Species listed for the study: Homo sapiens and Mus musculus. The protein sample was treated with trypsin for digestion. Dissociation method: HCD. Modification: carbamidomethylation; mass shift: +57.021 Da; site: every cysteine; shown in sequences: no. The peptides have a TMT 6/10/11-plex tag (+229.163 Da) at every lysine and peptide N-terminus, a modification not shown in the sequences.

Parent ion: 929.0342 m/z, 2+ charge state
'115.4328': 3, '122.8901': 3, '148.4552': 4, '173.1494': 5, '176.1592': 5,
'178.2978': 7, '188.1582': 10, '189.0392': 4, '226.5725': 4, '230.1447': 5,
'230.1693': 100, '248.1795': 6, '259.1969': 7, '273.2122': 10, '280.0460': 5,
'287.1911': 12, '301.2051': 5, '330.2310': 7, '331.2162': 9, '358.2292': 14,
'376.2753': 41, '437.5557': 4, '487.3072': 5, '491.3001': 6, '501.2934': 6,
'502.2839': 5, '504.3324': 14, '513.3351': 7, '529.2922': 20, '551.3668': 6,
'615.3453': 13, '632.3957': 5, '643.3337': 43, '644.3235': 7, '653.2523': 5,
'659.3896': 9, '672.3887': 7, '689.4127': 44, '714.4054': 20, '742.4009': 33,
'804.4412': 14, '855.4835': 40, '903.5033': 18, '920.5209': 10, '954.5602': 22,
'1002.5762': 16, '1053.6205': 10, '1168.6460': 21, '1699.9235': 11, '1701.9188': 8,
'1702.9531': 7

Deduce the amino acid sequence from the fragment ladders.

Precursor m/z 929.0342, charge 2+, neutral mass 1856.054 Da.

y ions: C-terminus first, starting mass water plus a proton (19.018):
y1 376.2753: +357.2575 = K(+229.16)
y2 504.3324: +128.0571 = Q
y3 632.3957: +128.0633 = Q
y4 689.4127: +57.0170 = G
y5 804.4412: +115.0285 = D
y6 903.5033: +99.0621 = V
y7 1002.5762: +99.0729 = V
Difference between MH+ and the last y ion: 854.48 = a stretch of undetermined residues

In the b series, reading runs from the N-terminus and begins at a proton (1.007):
b1 287.1911: +286.1838 = G with the terminal +229.16
b2 358.2292: +71.0381 = A
b4 529.2922: +171.0630 = a gap (could be G + N, in either order)
b5 643.3337: +114.0415 = N
b6 742.4009: +99.0672 = V
b7 855.4835: +113.0826 = L/I
b8 954.5602: +99.0767 = V
b9 1053.6205: +99.0603 = V
b10 1168.6460: +115.0255 = D

Sequence with mass gaps: GA<171.0630>NVLVVDGQQK. L stands for leucine or isoleucine, which have the same mass.

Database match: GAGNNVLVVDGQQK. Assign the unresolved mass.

- GN: calculated 171.064, observed 171.0630
Total: 1856.052 Da calculated, 1856.054 Da from the precursor.

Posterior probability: 99%
Ions assigned: y1 = 376.2753; y2 = 504.3324; y3 = 632.3957; y4 = 689.4127; y5 = 804.4412; y6 = 903.5033; y7 = 1002.5762; b1 = 287.1911; b2 = 358.2292; b4 = 529.2922; b5 = 643.3337; b6 = 742.4009; b7 = 855.4835; b8 = 954.5602; b9 = 1053.6205; b10 = 1168.6460; y2-17 = 487.3072; y4-17 = 672.3887; a1 = 259.1969; a2 = 330.2310; a4 = 501.2934; a6 = 714.4054; precursor-17(2+) = 920.5209; intact tag = 230.1693